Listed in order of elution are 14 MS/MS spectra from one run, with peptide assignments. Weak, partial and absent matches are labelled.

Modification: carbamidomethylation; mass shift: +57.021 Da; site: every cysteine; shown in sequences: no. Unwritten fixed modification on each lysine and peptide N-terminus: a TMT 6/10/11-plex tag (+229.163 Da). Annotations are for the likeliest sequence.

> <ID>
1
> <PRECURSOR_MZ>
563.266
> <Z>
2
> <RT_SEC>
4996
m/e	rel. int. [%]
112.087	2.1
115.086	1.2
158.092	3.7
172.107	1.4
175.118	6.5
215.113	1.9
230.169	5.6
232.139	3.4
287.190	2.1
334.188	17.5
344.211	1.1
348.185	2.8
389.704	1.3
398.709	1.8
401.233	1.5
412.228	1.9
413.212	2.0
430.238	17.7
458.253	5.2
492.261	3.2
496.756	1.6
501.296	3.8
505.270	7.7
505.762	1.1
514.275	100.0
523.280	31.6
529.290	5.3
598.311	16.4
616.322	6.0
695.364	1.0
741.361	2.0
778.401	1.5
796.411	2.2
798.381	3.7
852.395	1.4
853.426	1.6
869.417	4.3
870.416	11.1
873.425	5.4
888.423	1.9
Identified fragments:
| m/z | ion |
|---|---|
| 175.118 | y1 +R |
| 232.139 | y2 +G |
| 430.238 | y4 +PT |
| 287.190 | b1 +G |
| 344.211 | b2 +G |
| 401.233 | b3 +G |
| 458.253 | b4 +G |
| 529.290 | b5 +A |
| 158.092 | y1-NH3 |
| 215.113 | y2-NH3 |
| 412.228 | y4-H2O |
| 413.212 | y4-NH3 |
| 741.361 | y9-H3PO4 |
| 598.311 | b6-H3PO4 |
| 695.364 | b7-H3PO4 |
| 796.411 | b8-H3PO4 |
| 853.426 | b9-H3PO4 |
| 501.296 | a5 |
| 514.275 | precursor-H3PO4++ |
| 112.087 | imm. R-NH3 |
| 230.169 | intact tag |
Call: GGGGAS(ph)PTGR, very high
Monoisotopic mass: 1124.5178 Da

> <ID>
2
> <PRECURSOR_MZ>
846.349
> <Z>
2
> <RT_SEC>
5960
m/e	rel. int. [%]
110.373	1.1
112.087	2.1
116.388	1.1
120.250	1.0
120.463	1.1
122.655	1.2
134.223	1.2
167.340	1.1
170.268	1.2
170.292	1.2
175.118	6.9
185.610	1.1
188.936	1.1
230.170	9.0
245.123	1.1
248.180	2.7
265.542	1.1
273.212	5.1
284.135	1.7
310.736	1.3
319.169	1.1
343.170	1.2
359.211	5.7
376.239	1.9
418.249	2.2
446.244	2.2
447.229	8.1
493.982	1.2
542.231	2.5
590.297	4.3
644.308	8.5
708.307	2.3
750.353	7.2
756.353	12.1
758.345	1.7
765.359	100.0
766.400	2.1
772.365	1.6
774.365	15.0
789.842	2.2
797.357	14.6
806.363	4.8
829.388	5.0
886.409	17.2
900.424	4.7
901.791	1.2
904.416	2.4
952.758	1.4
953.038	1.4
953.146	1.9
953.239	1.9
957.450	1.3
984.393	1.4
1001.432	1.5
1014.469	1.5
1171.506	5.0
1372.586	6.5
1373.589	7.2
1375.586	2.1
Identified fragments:
| m/z | ion |
|---|---|
| 175.118 | y1 +R |
| 319.169 | y3 +GS |
| 447.229 | y5 +GA |
| 984.393 | y12 |
| 359.211 | b1 +E |
| 446.244 | b2 +S |
| 708.307 | b4 +M(ox)D |
| 245.123 | y2-NH3 |
| 772.365 | y10-H3PO4 |
| 829.388 | y11-H3PO4 |
| 886.409 | y12-H3PO4 |
| 1001.432 | y13-H3PO4 |
| 644.308 | b4-CH4SO |
| 758.345 | b6-CH4SO |
| 900.424 | b8-CH4SO |
| 957.450 | b9-CH4SO |
| 1014.469 | b10-CH4SO |
| 418.249 | a2 |
| 797.357 | precursor-H3PO4++ |
| 112.087 | imm. R-NH3 |
| 230.170 | intact tag |
Call: ESM(ox)DGGAAGGS(ph)GAGSR, very high
Monoisotopic mass: 1690.6821 Da

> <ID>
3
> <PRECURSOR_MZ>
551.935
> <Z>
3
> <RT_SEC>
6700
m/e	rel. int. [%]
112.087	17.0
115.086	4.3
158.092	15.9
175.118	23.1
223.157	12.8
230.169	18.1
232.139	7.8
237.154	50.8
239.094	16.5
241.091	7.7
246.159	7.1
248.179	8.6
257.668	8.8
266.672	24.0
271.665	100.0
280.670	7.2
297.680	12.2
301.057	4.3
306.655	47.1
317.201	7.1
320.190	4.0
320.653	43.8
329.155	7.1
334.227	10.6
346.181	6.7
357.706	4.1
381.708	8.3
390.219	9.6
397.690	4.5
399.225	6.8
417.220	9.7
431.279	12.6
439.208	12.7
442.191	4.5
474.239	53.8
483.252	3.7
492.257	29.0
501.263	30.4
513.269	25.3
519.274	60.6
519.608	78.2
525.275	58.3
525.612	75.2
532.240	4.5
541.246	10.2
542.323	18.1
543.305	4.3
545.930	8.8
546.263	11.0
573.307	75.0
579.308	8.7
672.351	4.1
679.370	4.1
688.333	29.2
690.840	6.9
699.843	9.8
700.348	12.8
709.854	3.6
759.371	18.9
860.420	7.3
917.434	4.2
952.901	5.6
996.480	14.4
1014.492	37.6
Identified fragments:
| m/z | ion |
|---|---|
| 175.118 | y1 +R |
| 232.139 | y2 +G |
| 346.181 | y3 +N |
| 417.220 | y4 +A |
| 474.239 | y5 +G |
| 573.307 | y6 +V |
| 688.333 | y7 +D |
| 759.371 | y8 +A |
| 860.420 | y9 +T |
| 917.434 | y10 +G |
| 1014.492 | y11 +P |
| 317.201 | b1 +S |
| 237.154 | b2++ +R |
| 320.653 | b3++ +S(ph) |
| 397.690 | b5++ +PG |
| 541.246 | b8++ +TAD |
| 158.092 | y1-NH3 |
| 329.155 | y3-NH3 |
| 996.480 | y11-H2O |
| 542.323 | b3-H3PO4 |
| 271.665 | b3-H3PO4++ |
| 320.190 | b4-H3PO4++ |
| 399.225 | b6-H3PO4++ |
| 439.208 | b6-H2O++ |
| 492.257 | b8-H3PO4++ |
| 532.240 | b8-H2O++ |
| 519.274 | precursor-H3PO4+++ |
| 545.930 | precursor-H2O+++ |
| 442.191 | int(PGTAD) |
| 112.087 | imm. R-NH3 |
| 230.169 | intact tag |
| 519.608 | precursor-H3PO4+++ M+1 |
| 546.263 | precursor-H2O+++ M+1 |
Call: SRS(ph)PGTADVGANGR, very high
Monoisotopic mass: 1652.7835 Da

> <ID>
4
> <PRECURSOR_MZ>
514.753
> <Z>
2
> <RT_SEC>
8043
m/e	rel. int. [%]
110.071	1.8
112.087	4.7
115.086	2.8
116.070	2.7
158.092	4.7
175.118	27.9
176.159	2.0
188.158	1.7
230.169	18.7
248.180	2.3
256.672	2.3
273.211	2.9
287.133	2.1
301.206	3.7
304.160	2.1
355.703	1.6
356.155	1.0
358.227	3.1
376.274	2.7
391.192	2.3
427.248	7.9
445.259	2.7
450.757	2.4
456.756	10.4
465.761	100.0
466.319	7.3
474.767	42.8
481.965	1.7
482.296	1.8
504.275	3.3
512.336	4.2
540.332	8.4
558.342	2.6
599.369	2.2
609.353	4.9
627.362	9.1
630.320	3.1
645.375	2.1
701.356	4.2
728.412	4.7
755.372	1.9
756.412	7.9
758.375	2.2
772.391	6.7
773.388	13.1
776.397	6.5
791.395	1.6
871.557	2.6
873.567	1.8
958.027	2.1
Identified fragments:
| m/z | ion |
|---|---|
| 175.118 | y1 +R |
| 304.160 | y2 +E |
| 391.192 | y3 +S |
| 504.275 | y4 +L |
| 301.206 | b1 +A |
| 358.227 | b2 +G |
| 158.092 | y1-NH3 |
| 287.133 | y2-NH3 |
| 630.320 | y6-H3PO4 |
| 427.248 | b3-H3PO4 |
| 540.332 | b4-H3PO4 |
| 627.362 | b5-H3PO4 |
| 756.412 | b6-H3PO4 |
| 273.211 | a1 |
| 465.761 | precursor-H3PO4++ |
| 112.087 | imm. R-NH3 |
| 230.169 | intact tag |
Call: AGS(ph)LSER, high
Monoisotopic mass: 1027.4902 Da

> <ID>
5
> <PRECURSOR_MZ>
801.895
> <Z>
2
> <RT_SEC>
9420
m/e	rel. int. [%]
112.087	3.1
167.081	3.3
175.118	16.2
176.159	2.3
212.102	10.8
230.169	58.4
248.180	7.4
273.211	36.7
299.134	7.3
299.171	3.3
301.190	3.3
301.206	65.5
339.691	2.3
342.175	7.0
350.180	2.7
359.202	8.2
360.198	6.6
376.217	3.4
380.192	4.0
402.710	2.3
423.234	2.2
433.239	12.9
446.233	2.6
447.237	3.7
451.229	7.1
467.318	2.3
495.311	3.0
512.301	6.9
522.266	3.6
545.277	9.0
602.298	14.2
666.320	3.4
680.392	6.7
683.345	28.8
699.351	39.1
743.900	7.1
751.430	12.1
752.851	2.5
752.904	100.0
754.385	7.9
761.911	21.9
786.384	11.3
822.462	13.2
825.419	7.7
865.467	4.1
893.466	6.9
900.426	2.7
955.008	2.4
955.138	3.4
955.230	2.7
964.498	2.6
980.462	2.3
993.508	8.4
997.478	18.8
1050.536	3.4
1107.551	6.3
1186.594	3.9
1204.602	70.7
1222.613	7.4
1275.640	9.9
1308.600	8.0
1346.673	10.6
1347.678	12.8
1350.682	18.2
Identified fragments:
| m/z | ion |
|---|---|
| 175.118 | y1 +R |
| 359.202 | y3 +PS |
| 446.233 | y4 +S |
| 301.206 | b1 +A |
| 512.301 | b4 +PGG |
| 680.392 | b6 +PA |
| 751.430 | b7 +A |
| 822.462 | b8 +A |
| 342.175 | y3-NH3 |
| 683.345 | y7-H3PO4 |
| 754.385 | y8-H3PO4 |
| 825.419 | y9-H3PO4 |
| 993.508 | y11-H3PO4 |
| 1050.536 | y12-H3PO4 |
| 1107.551 | y13-H3PO4 |
| 1204.602 | y14-H3PO4 |
| 273.211 | a1 |
| 752.904 | precursor-H3PO4++ |
| 212.102 | int(PGG) |
| 380.192 | int(PGGPA) |
| 451.229 | int(PGGPAA) |
| 112.087 | imm. R-NH3 |
| 230.169 | intact tag |
Call: APGGPAAAPS(ph)ASPSR, high; or APGGPAAAPSAS(ph)PSR, very low
The site of the modification is ambiguous.
Monoisotopic mass: 1601.7766 Da

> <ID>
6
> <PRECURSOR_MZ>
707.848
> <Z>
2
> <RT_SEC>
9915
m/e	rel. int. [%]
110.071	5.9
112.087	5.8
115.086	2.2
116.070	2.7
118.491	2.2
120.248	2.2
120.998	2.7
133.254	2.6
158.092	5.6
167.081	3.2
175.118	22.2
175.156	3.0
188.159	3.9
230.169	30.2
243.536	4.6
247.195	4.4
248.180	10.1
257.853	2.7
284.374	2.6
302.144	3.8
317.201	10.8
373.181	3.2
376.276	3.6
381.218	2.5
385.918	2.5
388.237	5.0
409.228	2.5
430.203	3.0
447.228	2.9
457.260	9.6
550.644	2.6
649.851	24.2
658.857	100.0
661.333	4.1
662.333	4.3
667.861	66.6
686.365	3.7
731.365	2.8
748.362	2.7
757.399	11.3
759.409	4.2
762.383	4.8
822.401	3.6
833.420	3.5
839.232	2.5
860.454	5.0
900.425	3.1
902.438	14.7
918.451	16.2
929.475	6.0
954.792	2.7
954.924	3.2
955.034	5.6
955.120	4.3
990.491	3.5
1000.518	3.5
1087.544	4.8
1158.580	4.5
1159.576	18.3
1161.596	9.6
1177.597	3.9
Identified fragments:
| m/z | ion |
|---|---|
| 175.118 | y1 +R |
| 447.228 | y5 |
| 759.409 | y9 |
| 860.454 | y10 +T |
| 317.201 | b1 +S |
| 388.237 | b2 +A |
| 158.092 | y1-NH3 |
| 302.144 | y3-NH3 |
| 373.181 | y4-NH3 |
| 430.203 | y5-NH3 |
| 929.475 | y11-H3PO4 |
| 1000.518 | y12-H3PO4 |
| 457.260 | b3-H3PO4 |
| 686.365 | b6-H3PO4 |
| 757.399 | b7-H3PO4 |
| 658.857 | precursor-H3PO4++ |
| 112.087 | imm. R-NH3 |
| 230.169 | intact tag |
Call: SAS(ph)TGAALGAGSR, very high
Monoisotopic mass: 1413.6816 Da

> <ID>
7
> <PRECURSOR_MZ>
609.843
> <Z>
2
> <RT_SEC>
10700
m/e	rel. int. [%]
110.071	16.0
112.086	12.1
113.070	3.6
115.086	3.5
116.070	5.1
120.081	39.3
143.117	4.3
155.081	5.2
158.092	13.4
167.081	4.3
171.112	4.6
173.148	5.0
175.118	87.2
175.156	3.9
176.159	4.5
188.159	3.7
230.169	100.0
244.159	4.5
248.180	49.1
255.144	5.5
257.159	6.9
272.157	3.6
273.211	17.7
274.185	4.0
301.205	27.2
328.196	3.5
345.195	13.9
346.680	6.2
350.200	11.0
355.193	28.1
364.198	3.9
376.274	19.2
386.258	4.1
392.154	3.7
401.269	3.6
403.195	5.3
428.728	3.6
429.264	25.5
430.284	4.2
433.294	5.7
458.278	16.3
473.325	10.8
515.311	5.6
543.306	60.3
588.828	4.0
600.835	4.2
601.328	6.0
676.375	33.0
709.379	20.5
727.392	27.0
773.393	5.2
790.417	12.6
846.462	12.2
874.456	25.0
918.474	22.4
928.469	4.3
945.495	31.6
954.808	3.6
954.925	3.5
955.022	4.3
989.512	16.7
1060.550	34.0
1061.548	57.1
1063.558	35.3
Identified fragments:
| m/z | ion |
|---|---|
| 175.118 | y1 +R |
| 274.185 | y2 +V |
| 676.375 | y6 |
| 790.417 | y7 +N |
| 918.474 | y8 +Q |
| 301.205 | b1 +A |
| 429.264 | b2 +Q |
| 543.306 | b3 +N |
| 727.392 | b5 +PS |
| 874.456 | b6 +F |
| 945.495 | b7 +A |
| 158.092 | y1-NH3 |
| 257.159 | y2-NH3 |
| 328.196 | y3-NH3 |
| 773.393 | y7-NH3 |
| 709.379 | b5-H2O |
| 928.469 | b7-NH3 |
| 273.211 | a1 |
| 401.269 | a2 |
| 515.311 | a3 |
| 846.462 | a6 |
| 600.835 | precursor-H2O++ |
| 601.328 | precursor-NH3++ |
| 143.117 | int(AV-CO) |
| 171.112 | int(AV) |
| 403.195 | int(PSFA) |
| 112.086 | imm. R-NH3 |
| 120.081 | imm. F |
| 230.169 | intact tag |
Call: AQNPSFAVR, very high
Monoisotopic mass: 1217.6720 Da

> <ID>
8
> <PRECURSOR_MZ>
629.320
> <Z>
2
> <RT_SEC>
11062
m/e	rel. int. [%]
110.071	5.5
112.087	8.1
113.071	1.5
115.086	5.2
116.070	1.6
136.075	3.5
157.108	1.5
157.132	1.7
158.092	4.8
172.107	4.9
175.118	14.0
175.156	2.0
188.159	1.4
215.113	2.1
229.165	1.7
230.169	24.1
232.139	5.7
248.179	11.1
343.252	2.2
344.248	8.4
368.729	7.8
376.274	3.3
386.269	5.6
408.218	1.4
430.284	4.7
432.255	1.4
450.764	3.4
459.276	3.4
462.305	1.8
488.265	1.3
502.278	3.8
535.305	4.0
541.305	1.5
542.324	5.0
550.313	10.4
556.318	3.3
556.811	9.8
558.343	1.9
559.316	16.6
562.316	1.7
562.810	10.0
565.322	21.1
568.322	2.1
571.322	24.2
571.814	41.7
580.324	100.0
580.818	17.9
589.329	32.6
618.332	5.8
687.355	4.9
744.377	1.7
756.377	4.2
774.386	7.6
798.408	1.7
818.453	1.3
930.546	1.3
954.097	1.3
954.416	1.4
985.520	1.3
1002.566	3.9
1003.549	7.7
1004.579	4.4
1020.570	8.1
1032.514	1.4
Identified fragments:
| m/z | ion |
|---|---|
| 175.118 | y1 +R |
| 232.139 | y2 +G |
| 432.255 | y4 +SI |
| 618.332 | y5 +W |
| 386.269 | b1 +R |
| 157.108 | y1-H2O |
| 158.092 | y1-NH3 |
| 215.113 | y2-NH3 |
| 687.355 | y6-H3PO4 |
| 774.386 | y7-H3PO4 |
| 542.324 | b3-H3PO4 |
| 408.218 | b5-H3PO4++ |
| 580.324 | precursor-H3PO4++ |
| 112.087 | imm. R-NH3 |
| 230.169 | intact tag |
Call: RSS(ph)WSIGR, high; or RS(ph)SWSIGR, very low
The site of the modification is ambiguous.
Monoisotopic mass: 1256.6230 Da

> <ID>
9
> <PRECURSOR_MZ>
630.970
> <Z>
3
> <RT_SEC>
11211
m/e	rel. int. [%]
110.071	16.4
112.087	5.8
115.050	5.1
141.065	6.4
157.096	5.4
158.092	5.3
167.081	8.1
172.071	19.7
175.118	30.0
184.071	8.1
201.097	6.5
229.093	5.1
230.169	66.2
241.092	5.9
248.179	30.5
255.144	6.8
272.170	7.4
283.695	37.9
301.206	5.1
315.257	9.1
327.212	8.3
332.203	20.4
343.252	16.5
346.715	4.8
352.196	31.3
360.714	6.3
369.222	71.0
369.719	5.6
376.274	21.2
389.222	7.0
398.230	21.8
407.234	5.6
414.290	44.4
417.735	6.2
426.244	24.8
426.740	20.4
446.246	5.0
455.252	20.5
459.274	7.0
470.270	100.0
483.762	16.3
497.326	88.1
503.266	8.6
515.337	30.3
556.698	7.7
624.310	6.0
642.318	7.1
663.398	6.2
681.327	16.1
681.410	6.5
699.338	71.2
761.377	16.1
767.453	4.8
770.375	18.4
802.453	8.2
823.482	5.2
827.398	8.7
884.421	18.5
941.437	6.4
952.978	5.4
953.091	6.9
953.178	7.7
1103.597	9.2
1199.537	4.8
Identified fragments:
| m/z | ion |
|---|---|
| 175.118 | y1 +R |
| 272.170 | y2 +P |
| 369.222 | y3 +P |
| 470.270 | y4 +T |
| 642.318 | y6 +GD |
| 699.338 | y7 +G |
| 770.375 | y8 +A |
| 827.398 | y9 +G |
| 884.421 | y10 +G |
| 941.437 | y11 +G |
| 343.252 | b1 +L |
| 414.290 | b2 +A |
| 515.337 | b3 +T |
| 158.092 | y1-NH3 |
| 255.144 | y2-NH3 |
| 352.196 | y3-NH3 |
| 624.310 | y6-H2O |
| 681.327 | y7-H2O |
| 497.326 | b3-H2O |
| 681.410 | b5-H3PO4 |
| 761.377 | b5-H2O |
| 315.257 | a1 |
| 115.050 | int(GG) |
| 172.071 | int(GGG) |
| 229.093 | int(GGGG) |
| 112.087 | imm. R-NH3 |
| 230.169 | intact tag |
Call: LATPS(ph)GGGGGGAGGDTPPR, moderate; or LAT(ph)PSGGGGGGAGGDTPPR, very low
The site of the modification is ambiguous.

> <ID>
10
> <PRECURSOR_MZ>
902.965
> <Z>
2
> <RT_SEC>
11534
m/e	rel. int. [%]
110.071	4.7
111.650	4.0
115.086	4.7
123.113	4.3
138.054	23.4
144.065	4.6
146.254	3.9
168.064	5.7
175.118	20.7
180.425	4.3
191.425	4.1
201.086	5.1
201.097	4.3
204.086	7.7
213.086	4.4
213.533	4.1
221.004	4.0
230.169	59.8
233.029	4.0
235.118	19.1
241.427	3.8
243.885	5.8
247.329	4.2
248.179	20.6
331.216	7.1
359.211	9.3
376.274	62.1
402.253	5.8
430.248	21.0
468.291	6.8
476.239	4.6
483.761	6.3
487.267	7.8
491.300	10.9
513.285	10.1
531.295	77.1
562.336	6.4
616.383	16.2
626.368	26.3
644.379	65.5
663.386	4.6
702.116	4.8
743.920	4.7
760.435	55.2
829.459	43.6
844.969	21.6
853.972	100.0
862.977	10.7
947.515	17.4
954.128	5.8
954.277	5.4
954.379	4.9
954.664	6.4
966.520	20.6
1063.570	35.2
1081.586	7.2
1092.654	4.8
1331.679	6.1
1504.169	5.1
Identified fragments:
| m/z | ion |
|---|---|
| 376.274 | y1 +K |
| 491.300 | y2 +D |
| 562.336 | y3 +A |
| 663.386 | y4 +T |
| 760.435 | y5 +P |
| 359.211 | b1 +E |
| 430.248 | b2 +A |
| 531.295 | b3 +T |
| 644.379 | b4 +L |
| 829.459 | y6-H3PO4 |
| 966.520 | y7-H3PO4 |
| 483.761 | y7-H3PO4++ |
| 1063.570 | y8-H3PO4 |
| 513.285 | b3-H2O |
| 626.368 | b4-H2O |
| 947.515 | b7-H3PO4 |
| 1331.679 | b11-H3PO4 |
| 331.216 | a1 |
| 402.253 | a2 |
| 616.383 | a4 |
| 853.972 | precursor-H3PO4++ |
| 235.118 | int(PH) |
| 110.071 | imm. H |
| 230.169 | intact tag |
Call: EATLPHS(ph)PTADK, very high
Monoisotopic mass: 1803.9174 Da

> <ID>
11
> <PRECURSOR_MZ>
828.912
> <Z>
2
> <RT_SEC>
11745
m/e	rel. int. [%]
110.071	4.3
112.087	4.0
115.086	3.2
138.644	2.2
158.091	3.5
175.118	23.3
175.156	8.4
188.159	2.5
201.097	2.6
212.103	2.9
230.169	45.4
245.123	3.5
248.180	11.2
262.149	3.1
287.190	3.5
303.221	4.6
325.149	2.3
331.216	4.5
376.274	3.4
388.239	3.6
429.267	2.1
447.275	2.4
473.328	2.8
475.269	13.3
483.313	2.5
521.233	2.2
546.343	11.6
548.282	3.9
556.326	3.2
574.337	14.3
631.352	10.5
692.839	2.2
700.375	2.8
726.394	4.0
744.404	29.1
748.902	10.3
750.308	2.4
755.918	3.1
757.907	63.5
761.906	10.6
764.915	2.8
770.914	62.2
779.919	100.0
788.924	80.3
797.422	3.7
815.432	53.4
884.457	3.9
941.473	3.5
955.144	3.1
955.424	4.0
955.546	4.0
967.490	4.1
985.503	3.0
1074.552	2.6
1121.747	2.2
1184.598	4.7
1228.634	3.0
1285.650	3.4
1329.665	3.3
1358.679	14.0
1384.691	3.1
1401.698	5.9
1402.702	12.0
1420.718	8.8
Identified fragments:
| m/z | ion |
|---|---|
| 175.118 | y1 +R |
| 262.149 | y2 +S |
| 631.352 | y7 |
| 815.432 | y9 +PS |
| 331.216 | b1 +T |
| 388.239 | b2 +G |
| 475.269 | b3 +S |
| 574.337 | b4 +V |
| 158.091 | y1-NH3 |
| 245.123 | y2-NH3 |
| 700.375 | y8-H2O |
| 797.422 | y9-H2O |
| 884.457 | y10-H3PO4 |
| 556.326 | b4-H2O |
| 744.404 | b6-H3PO4 |
| 985.503 | b9-H3PO4 |
| 1184.598 | b12-H3PO4 |
| 303.221 | a1 |
| 447.275 | a3 |
| 546.343 | a4 |
| 779.919 | precursor-H3PO4++ |
| 112.087 | imm. R-NH3 |
| 230.169 | intact tag |
Call: TGSVTS(ph)PSGAGALSR, high; or TGSVT(ph)SPSGAGALSR, very low
The site of the modification is ambiguous.
Monoisotopic mass: 1655.8083 Da

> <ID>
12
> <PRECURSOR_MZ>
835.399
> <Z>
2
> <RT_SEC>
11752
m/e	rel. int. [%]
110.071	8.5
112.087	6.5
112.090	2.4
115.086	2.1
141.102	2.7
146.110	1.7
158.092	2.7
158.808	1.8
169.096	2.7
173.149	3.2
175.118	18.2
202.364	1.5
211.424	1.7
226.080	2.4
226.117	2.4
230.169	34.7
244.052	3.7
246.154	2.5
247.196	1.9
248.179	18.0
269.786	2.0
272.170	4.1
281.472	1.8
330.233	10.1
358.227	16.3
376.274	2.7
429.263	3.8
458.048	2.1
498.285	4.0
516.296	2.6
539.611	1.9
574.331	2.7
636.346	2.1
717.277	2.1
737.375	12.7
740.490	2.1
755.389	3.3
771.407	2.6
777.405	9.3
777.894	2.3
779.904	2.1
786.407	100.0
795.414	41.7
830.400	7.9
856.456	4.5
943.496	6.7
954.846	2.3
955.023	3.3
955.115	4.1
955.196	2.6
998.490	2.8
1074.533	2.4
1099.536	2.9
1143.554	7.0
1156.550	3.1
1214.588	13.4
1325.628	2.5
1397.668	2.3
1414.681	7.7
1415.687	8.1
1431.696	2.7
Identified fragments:
| m/z | ion |
|---|---|
| 175.118 | y1 +R |
| 574.331 | y5 |
| 856.456 | y9 |
| 943.496 | y10 +S |
| 1074.533 | y11 +M |
| 358.227 | b1 +Q |
| 429.263 | b2 +A |
| 158.092 | y1-NH3 |
| 1143.554 | y12-H3PO4 |
| 1214.588 | y13-H3PO4 |
| 498.285 | b3-H3PO4 |
| 830.400 | b7-H3PO4 |
| 998.490 | b9-H3PO4 |
| 1099.536 | b10-H3PO4 |
| 1156.550 | b11-H3PO4 |
| 330.233 | a1 |
| 786.407 | precursor-H3PO4++ |
| 141.102 | int(PA-CO) |
| 169.096 | int(PA) |
| 226.117 | int(GPA) |
| 112.087 | imm. R-NH3 |
| 230.169 | intact tag |
Call: QAS(ph)MSGGPATGLQR, high
Monoisotopic mass: 1668.7858 Da

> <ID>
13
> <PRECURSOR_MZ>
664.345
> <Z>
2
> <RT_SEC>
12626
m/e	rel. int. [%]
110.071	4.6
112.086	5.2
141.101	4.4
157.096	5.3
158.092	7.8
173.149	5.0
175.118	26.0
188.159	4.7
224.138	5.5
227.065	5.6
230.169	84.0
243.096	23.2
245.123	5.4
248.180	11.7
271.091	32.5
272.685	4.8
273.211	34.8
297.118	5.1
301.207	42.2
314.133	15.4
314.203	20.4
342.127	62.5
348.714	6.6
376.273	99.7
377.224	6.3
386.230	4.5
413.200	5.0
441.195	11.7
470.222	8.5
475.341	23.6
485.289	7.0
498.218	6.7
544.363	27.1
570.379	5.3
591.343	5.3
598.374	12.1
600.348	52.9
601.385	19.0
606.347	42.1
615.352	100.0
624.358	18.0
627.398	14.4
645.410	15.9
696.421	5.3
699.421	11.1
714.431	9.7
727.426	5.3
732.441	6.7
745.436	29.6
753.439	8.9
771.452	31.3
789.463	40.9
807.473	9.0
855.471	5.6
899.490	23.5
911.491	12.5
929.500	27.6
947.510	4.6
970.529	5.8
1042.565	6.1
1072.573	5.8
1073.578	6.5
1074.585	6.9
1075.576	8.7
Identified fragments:
| m/z | ion |
|---|---|
| 175.118 | y1 +R |
| 301.207 | b1 +A |
| 485.289 | b3 +PS |
| 598.374 | b4 +I |
| 699.421 | b5 +T |
| 158.092 | y1-NH3 |
| 245.123 | y2-NH3 |
| 413.200 | y7-H2O++ |
| 929.500 | y9-H3PO4 |
| 855.471 | b7-H3PO4 |
| 273.211 | a1 |
| 570.379 | a4 |
| 615.352 | precursor-H3PO4++ |
| 112.086 | imm. R-NH3 |
| 230.169 | intact tag |
Call: APSITS(ph)SLSR, low; or APSITSS(ph)LSR, low
The site of the modification is ambiguous.

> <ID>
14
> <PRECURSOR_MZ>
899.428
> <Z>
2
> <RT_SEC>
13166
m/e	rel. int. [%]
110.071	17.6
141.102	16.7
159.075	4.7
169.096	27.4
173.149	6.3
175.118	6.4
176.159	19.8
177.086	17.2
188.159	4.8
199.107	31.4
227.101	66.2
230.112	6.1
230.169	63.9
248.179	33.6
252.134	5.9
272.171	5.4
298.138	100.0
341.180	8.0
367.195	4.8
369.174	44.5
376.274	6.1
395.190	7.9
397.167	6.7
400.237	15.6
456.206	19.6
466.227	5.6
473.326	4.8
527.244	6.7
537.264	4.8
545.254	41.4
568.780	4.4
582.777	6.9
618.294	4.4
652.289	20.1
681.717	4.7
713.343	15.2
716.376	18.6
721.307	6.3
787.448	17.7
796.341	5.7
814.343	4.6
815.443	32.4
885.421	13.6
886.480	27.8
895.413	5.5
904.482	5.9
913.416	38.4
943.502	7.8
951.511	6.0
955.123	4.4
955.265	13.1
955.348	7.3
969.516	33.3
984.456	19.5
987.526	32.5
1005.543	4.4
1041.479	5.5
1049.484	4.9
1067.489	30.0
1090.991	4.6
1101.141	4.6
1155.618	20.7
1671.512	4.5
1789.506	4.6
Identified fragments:
| m/z | ion |
|---|---|
| 177.086 | y2 +SA |
| 545.254 | y6 |
| 713.343 | y8 +PA |
| 885.421 | y10 +AT |
| 397.167 | b1 +S(ph) |
| 814.343 | b6 |
| 913.416 | b7 +V |
| 984.456 | b8 +A |
| 159.075 | y2-H2O |
| 230.112 | y3-H2O |
| 527.244 | y6-H2O |
| 400.237 | b2-H3PO4 |
| 652.289 | b4-H2O |
| 716.376 | b6-H3PO4 |
| 796.341 | b6-H2O |
| 815.443 | b7-H3PO4 |
| 895.413 | b7-H2O |
| 886.480 | b8-H3PO4 |
| 987.526 | b9-H3PO4 |
| 1067.489 | b9-H2O |
| 1155.618 | b11-H3PO4 |
| 369.174 | a1 |
| 141.102 | int(PA-CO) |
| 169.096 | int(PA) |
| 199.107 | int(TP) |
| 227.101 | int(PE) |
| 298.138 | int(APE) |
| 341.180 | int(ATPA) |
| 367.195 | int(TPAP) |
| 395.190 | int(PAPE) |
| 456.206 | int(PEAAS) |
| 466.227 | int(PAPEA) |
| 537.264 | int(PAPEAA) |
| 230.169 | intact tag |
Call: S(ph)TATSGVATPAPEAASA, moderate; or ST(ph)ATSGVATPAPEAASA, very low
The site of the modification is ambiguous.

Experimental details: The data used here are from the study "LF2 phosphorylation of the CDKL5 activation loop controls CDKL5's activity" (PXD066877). Source organism: Chlamydomonas reinhardtii. Conditions of this sample: method: TMT 6-plex, Q Exactive Plus. For digestion, trypsin was used. For these spectra the fragmentation method was HCD.